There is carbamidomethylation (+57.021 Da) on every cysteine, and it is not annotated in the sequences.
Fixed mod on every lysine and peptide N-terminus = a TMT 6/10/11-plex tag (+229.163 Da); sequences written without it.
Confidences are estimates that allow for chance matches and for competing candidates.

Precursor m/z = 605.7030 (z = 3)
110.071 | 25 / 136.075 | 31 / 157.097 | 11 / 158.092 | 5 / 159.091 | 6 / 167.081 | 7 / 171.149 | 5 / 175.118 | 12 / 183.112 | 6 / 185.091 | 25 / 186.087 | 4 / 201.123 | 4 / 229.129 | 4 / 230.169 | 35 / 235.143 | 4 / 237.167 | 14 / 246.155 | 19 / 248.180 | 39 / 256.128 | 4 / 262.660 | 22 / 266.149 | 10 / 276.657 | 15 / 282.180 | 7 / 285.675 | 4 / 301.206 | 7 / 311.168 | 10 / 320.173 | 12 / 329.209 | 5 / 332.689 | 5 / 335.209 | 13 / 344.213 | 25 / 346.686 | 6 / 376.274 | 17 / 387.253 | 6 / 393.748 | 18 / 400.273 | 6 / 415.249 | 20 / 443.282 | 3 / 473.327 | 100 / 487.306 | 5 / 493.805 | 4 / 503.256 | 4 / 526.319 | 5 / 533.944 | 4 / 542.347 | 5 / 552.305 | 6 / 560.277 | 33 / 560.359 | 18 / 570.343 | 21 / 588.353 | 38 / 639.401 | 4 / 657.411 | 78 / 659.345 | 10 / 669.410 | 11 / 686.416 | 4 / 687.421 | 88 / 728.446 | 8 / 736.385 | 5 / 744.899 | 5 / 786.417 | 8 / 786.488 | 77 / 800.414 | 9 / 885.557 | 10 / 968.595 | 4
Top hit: AVSTVVVTTAPSPK (near certain, 99%)
PTMs: only the fixed ones; Elemental formula: C76[13C]8H145N17[15N]2O24; Theoretical neutral mass: 1814.0919 Da; Precursor mass error: -2.6 ppm; Explained intensity: 61%; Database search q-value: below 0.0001; From protein: Nuclear factor related to kappa-B-binding protein (Nfrkb, Q6PIJ4); Position in protein: 1277-1290; Order not fixed by the main ion series: none
Matched peaks: 376.27 (y1) | 473.33 (y2) | 237.17 (y2++) | 560.36 (y3) | 657.41 (y4) | 329.21 (y4++) | 728.45 (y5) | 415.25 (y6++) | 301.21 (b1) | 400.27 (b2) | 487.31 (b3) | 588.35 (b4) | 687.42 (b5) | 786.49 (b6) | 885.56 (b7) | 542.35 (y3-H2O) | 639.40 (y4-H2O) | 570.34 (b4-H2O) | 669.41 (b5-H2O) | 968.60 (b8-H2O) | 157.10 (int. PS-CO) | 167.08 (int. PS-H2O) | 183.11 (int. TV-H2O) | 185.09 (int. PS) | 201.12 (int. TV) | 256.13 (int. APS) | 230.17 (cleaved tag)

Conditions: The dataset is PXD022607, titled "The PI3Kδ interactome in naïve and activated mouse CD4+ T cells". This one is from Mus musculus. Sample details: material: CD4+ T cell blasts; extract: streptavidin affinity purification; mixed: p110δ-AviTag vs control pull-down, unstimulated vs TCR-stimulated. Cleavage enzyme: trypsin. Acquisition details: instrument Q Exactive Plus, fragmentation HCD.